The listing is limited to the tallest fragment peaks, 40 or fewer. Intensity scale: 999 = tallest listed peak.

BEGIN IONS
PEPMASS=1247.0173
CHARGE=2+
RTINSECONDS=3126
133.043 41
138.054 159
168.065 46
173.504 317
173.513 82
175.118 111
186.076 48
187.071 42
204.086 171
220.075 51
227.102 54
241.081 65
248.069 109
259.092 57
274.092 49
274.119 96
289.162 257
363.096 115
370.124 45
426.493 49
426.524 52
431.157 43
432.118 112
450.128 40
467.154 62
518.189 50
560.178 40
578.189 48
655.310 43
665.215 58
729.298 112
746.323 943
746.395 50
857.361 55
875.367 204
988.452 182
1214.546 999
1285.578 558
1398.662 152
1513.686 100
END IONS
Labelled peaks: 175.118 (y1), 289.162 (y2), 746.323 (y6), 875.367 (y7), 988.452 (y8), 1214.546 (y10), 1285.578 (y11), 1398.662 (y12), 1513.686 (y13), 248.069 (b2), 363.096 (b3), 450.128 (b4), 578.189 (b5), 665.215 (b6), 729.298 (y6-NH3), 857.361 (y7-H2O), 432.118 (b4-H2O), 560.178 (b5-H2O), 133.043 (a1), 220.075 (a2), 227.102 (internal-PE), 274.119 (internal-SW), 431.157 (internal-WED), 518.189 (internal-SWED)
Hits:
1) C(cam)SDSQSWEDIAPEIEPC(cam)AENR: 0.99
Modifications: carbamidomethylation on C1 and carbamidomethylation on C17
Calculated mass: 2492.0220 Da
Share of listed intensity explained: 77%
Bonds covered: 14 of 20
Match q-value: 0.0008
From protein: TP53-binding protein 1 (TP53BP1, Q12888)
Species: Homo sapiens
Measured neutral mass: 2492.020 Da
Residues whose order the peaks leave open: C1-S2, W7-E8, P12-E13, P16-E19

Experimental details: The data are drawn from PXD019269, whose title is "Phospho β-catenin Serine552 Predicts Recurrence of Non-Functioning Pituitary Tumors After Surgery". Origin (species): Homo sapiens. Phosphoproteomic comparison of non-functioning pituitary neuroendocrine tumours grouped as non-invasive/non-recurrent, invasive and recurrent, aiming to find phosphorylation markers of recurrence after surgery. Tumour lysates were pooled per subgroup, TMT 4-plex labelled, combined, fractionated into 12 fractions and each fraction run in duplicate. Enzymatic digestion was performed using trypsin. Run on LTQ Orbitrap, fragmented with HCD.